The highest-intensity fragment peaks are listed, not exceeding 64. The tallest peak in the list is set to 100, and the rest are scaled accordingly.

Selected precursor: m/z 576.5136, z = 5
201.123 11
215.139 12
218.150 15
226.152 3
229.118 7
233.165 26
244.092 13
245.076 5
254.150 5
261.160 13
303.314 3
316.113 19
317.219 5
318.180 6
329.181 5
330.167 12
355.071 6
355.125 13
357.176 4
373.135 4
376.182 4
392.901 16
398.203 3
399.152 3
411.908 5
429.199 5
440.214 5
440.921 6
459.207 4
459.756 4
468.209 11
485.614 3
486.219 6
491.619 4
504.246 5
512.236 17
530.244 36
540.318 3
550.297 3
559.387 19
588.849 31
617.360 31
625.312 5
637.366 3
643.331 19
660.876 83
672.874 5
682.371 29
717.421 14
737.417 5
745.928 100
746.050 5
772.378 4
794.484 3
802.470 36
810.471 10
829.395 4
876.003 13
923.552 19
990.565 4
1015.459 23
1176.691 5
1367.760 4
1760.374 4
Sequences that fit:
1) TLDEAIEGADLFLGLSGPGVLKPHMVAK	confident
Share of listed intensity explained: 84% | Bond coverage: 21 of 27 | Species: Paracoccus denitrificans
Ions assigned: y2-NH3 201.123, b2 215.139, y2 218.150, internal LD 229.118, internal LF-CO 233.165, internal GAD 244.092, internal DE 245.076, internal PGV 254.150, internal LF 261.160, internal DEA 316.113, y3 317.219, internal FLG 318.180, b3 330.167, internal GADL 357.176, internal EGAD 373.135, y11+++ 392.901, y12+++ 411.908, internal LDEA 429.199, y13+++ 440.921, b4 459.207, b5-H2O 512.236, b5 530.244, y10++ 540.318, y11++ 588.849, y12++ 617.360, b6-H2O 625.312, b6 643.331, y13++ 660.876, y6 682.371, y14++ 717.421, y15-NH3++ 737.417, y15++ 745.928, b7 772.378, y16++ 802.470, y7 810.471, b8 829.395, y17++ 876.003, y8 923.552, b10 1015.459, y11 1176.691

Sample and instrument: The sample originates from Paracoccus denitrificans SD1. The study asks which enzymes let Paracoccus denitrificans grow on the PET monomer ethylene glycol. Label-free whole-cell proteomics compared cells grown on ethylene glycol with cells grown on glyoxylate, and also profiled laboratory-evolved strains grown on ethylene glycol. Experimental condition: material: cells. Digestion enzyme: trypsin. Setup: Orbitrap Exploris 480, HCD.